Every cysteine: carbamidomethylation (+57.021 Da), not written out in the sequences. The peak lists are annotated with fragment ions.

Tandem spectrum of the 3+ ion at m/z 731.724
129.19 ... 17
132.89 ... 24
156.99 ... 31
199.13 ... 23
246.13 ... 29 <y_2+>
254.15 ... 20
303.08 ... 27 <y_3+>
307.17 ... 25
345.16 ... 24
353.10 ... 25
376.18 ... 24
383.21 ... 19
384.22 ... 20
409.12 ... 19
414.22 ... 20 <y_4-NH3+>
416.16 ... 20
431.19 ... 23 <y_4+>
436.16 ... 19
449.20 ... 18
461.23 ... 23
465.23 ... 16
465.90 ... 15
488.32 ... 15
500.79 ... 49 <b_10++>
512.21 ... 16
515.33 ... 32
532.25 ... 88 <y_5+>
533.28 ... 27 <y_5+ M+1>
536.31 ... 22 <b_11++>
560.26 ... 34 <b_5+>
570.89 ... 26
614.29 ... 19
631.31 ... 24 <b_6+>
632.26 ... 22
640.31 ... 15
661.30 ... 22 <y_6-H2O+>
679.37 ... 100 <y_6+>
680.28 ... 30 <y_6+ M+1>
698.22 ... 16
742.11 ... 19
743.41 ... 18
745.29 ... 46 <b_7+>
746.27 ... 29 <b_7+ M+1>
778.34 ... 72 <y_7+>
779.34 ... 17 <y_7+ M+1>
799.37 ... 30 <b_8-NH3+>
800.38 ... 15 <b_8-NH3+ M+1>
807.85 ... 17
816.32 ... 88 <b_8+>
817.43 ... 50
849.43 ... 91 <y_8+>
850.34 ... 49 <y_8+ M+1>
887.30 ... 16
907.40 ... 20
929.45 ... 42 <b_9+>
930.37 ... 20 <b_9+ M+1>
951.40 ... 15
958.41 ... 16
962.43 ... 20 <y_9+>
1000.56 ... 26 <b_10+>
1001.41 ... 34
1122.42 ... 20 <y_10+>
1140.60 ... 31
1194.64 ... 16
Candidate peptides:
* APFMIANALAACLAVFTQGVK, 0.99
Chemical formula: C100H161N25O26S2
Calculated monoisotopic mass: 2192.1486 Da
From protein: Cyanophycin synthetase (Tery_1965, Q113V7)
Protein's organism: Trichodesmium erythraeum
Precursor neutral mass: 2192.150 Da

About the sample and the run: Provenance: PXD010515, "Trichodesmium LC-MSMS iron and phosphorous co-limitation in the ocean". The sample analysed here came from Trichodesmium erythraeum IMS101. Experimental condition: strain: IMS101. Protein digestion was performed with trypsin. Mass spectrometer used: Orbitrap Fusion. Fragments were measured at unit resolution, so match them within 0.5 m/z.